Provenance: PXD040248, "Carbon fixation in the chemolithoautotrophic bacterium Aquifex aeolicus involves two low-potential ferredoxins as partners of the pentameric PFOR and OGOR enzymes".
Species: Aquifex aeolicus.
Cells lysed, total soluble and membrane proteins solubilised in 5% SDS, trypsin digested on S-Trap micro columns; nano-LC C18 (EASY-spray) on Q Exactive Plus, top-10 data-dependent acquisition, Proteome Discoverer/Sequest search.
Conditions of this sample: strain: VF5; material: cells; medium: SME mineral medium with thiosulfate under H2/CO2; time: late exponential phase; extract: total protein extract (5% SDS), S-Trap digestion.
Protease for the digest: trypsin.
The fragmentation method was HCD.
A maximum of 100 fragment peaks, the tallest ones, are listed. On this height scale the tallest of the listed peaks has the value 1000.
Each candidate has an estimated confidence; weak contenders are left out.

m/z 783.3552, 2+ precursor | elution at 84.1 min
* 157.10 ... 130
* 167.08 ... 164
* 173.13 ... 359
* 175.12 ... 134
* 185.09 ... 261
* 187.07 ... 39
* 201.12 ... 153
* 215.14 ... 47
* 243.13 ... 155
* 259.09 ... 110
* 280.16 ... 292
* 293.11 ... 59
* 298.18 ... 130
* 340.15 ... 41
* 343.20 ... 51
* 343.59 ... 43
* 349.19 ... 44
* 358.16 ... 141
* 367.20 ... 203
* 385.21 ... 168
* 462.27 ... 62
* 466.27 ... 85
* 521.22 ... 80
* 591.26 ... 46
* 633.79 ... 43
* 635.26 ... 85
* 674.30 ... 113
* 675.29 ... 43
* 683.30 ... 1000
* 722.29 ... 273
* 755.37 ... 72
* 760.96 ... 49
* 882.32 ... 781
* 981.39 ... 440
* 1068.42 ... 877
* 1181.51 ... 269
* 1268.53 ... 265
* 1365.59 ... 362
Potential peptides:
1. SLPSLSVC(cam)SNC(cam)GER (99%)
Modifications: carbamidomethylation on C8 and carbamidomethylation on C11; Precursor error: -1.0 ppm; Protein match: Large ribosomal subunit protein bL32 (rpmF, O67187); Position in protein: 28-41; Precursor neutral mass: 1564.696 Da; Order taken from the database: S1-L2, C11-E13
Explained peaks: 157.10: internal PS-CO | 167.08: internal PS-H2O | 173.13: a2 | 175.12: y1 | 185.09: internal PS | 187.07: internal GE | 201.12: b2 | 280.16: b3-H2O | 298.18: b3 | 367.20: b4-H2O | 385.21: b4 | 521.22: y4 | 591.26: y10^2+ | 635.26: y5 | 674.30: y12-H2O^2+ | 683.30: y12^2+ | 722.29: y6 | 882.32: y7 | 981.39: y8 | 1068.42: y9 | 1181.51: y10 | 1268.53: y11 | 1365.59: y12